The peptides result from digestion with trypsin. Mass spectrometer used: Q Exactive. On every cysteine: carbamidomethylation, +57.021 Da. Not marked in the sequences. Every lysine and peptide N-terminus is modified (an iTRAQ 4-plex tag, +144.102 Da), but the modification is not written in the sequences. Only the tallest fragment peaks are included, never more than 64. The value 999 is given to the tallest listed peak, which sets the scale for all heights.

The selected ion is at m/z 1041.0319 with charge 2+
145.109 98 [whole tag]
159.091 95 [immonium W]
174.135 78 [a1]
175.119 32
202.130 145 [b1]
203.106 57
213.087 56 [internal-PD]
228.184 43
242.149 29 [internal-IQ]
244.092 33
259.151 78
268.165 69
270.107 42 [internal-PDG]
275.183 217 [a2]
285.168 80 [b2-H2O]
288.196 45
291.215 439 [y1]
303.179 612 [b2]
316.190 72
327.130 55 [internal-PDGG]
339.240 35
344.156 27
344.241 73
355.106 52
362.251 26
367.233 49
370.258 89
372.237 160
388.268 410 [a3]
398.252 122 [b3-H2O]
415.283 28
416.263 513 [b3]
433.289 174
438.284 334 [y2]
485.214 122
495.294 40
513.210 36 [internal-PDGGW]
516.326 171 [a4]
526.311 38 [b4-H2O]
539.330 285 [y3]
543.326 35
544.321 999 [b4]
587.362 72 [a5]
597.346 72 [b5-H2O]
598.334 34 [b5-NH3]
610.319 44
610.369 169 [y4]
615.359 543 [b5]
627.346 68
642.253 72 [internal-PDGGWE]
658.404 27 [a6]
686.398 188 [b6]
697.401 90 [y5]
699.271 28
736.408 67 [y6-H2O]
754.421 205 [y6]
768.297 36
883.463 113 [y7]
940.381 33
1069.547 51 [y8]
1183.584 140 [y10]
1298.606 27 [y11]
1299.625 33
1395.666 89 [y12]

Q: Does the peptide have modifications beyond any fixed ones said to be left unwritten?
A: Negative.

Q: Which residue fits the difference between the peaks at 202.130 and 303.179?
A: That is a gap of 101.049, so it matches threonine (T) (residue mass 101.048).

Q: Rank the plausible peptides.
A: GTIQAAPDGGWEGSATFK
Conf.: very high

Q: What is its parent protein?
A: Postacrosomal sheath WW domain-binding protein (Wbp2nl, Q9D529), residues 97 to 114.

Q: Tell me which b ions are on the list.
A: b1, b2, b3, b4, b5 and b6.

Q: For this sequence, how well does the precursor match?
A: Against the calculated m/z of 1041.0307, the error is +1.1 ppm.